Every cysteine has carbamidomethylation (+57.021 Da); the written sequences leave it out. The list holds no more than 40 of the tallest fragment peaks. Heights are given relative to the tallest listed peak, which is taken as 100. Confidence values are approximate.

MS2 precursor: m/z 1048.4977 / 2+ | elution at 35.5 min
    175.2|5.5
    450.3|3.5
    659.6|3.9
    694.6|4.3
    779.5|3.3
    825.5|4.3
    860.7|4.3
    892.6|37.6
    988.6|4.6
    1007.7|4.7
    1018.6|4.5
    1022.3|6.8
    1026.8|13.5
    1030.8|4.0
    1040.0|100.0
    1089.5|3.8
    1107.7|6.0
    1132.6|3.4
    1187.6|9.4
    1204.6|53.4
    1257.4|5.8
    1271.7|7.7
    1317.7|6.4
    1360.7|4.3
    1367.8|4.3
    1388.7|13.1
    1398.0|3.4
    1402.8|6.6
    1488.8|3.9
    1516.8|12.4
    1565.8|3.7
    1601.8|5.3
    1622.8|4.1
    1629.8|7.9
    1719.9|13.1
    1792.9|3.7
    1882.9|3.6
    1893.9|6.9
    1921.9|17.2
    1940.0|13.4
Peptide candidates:
1. RGYPGYMYTDLAQLYER: 99%
Modified residues: none; Cleavages seen: 16 of 16; Observed mass: 2094.981 Da
Labelled peaks:
- 175.2: y1
- 450.3: y3-NH3
- 659.6: b11²⁺
- 694.6: b6
- 779.5: y6
- 825.5: b7
- 860.7: y14²⁺
- 892.6: y7
- 988.6: b8
- 1007.7: y8
- 1040.0: p-H2O²⁺
- 1089.5: b9
- 1187.6: b10-NH3
- 1204.6: b10
- 1271.7: y10
- 1317.7: b11
- 1360.7: a12
- 1388.7: b12
- 1402.8: y11
- 1488.8: a13
- 1516.8: b13
- 1565.8: y12
- 1601.8: a14
- 1622.8: y13
- 1629.8: b14
- 1719.9: y14
- 1792.9: b15
- 1882.9: y15
- 1893.9: a16
- 1921.9: b16
- 1940.0: y16

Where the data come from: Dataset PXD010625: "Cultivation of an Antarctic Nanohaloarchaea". Recorded for this sample: run type: fraction series; organism: Candidatus Nanohaloarchaeum antarcticus with Halorubrum lacusprofundi (enrichment co-culture); material: cells (whole cell protein extract); extract: SDS-PAGE gel slice, in-gel trypsin digest; fraction: gel slice 52-95 kDa. Proteins were digested with trypsin. What were the spectra measured on? Orbitrap Fusion Lumos. Fragment masses are of low resolution, good to about 0.5 m/z.